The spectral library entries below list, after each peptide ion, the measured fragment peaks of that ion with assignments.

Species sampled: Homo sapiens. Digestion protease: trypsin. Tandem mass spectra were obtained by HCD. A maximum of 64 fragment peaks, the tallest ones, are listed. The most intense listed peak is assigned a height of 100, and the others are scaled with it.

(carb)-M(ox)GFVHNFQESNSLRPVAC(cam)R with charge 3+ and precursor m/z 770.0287
```
120.0807 16.0 "immonium F"
129.1023 32.4
130.0864 6.4
136.0757 10.2
147.1129 19.2
169.1338 6.6
175.1191 24.5 "y1"
191.0486 13.1 "b1"
197.1283 5.6
229.1547 7.4
244.1658 14.0
248.0702 12.8 "b2"
252.1096 7.7
260.1967 25.2
272.1245 5.8
288.1344 6.2
300.1192 6.2
303.1455 5.6
331.2340 26.7
340.1499 8.7
350.1170 10.3
352.1325 8.6
367.1430 8.2 "a3"
395.1388 8.8 "b3"
411.2239 33.6
430.3021 21.6
439.2185 82.9
499.2463 15.4
510.2559 84.9
528.3228 7.5
534.2275 6.0
580.3030 16.4 "y10²⁺"
582.3585 8.9
599.9546 6.8
602.3082 23.6 "y5"
605.2650 10.5
605.6284 37.3
614.3484 6.5
623.3414 5.6
638.6533 6.3 "y16³⁺"
648.8430 5.5
676.3396 7.2
704.3350 19.9
706.6817 14.0 "y18³⁺"
708.8536 15.7 "y12²⁺"
732.3508 5.7
734.3600 24.2
743.0208 13.6
748.6948 8.8 "parent-CH4SO³⁺"
755.6933 23.9
757.3954 14.3
764.3551 8.0 "parent-NH3³⁺"
782.3884 40.5 "y13²⁺"
803.4062 11.9
830.8971 13.1 "y14-NH3²⁺"
839.4096 92.0 "y14²⁺"
844.8942 6.8
856.4653 7.7
899.4253 10.3 "y15-NH3²⁺"
907.9391 100.0 "y15²⁺"
913.4241 8.1
941.4969 5.7 "y8-NH3"
957.4709 28.6 "y16²⁺"
1059.5221 9.7 "y18²⁺"
```
Match probability: 99%

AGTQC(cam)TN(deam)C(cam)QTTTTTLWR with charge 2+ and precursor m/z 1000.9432
```
175.1186 41.2 "y1"
212.1022 30.8 "b3-H2O"
226.1183 11.9
229.1295 22.6
230.1122 23.3 "b3"
289.0955 6.4 "internal QC(cam)"
340.1598 31.2 "b4-H2O"
358.1695 14.5 "b4"
361.1964 50.6 "y2"
375.1983 5.4
396.1359 6.4
455.2574 5.6
462.2340 22.1
474.2826 30.5 "y3"
493.2046 5.6
518.2026 14.9 "b5"
575.3289 28.8 "y4"
601.2385 15.0 "b6-H2O"
636.3358 11.3
676.3743 38.8 "y5"
716.2800 5.9
734.3058 20.7
735.2891 5.4
736.3559 11.0
761.3911 5.5
772.3430 6.4
777.4231 38.0 "y6"
797.3637 5.8
877.3813 11.5 "y14-H2O²⁺"
877.8854 17.5 "y14-NH3²⁺"
878.4761 47.9 "y7"
893.4860 14.8
939.4495 11.6
952.9812 12.5
979.5210 45.3 "y8"
981.5079 5.7
991.9319 6.8 "parent-H2O²⁺"
992.9319 17.0
1002.9739 13.2
1015.5840 25.7
1089.5016 6.1
1090.5834 24.6
1097.4926 6.1
1107.5785 51.9 "y9"
1108.5972 24.3
1130.6302 14.3
1131.6021 13.5
1188.5593 33.7
1267.6111 48.9 "y10"
1300.6777 5.9
1317.6877 10.4
1365.6007 14.3 "y11-NH3"
1366.6665 7.6
1382.6372 100.0 "y11"
1412.6489 6.1
1454.7017 31.4
1456.6855 23.3
1465.6808 6.1 "y12-H2O"
1483.6847 66.6 "y12"
1534.6964 6.7
1535.6869 11.8
1643.7112 30.9 "y13"
1644.7150 35.0 "y13 isotope"
1645.6899 21.7
```
Match probability: 99%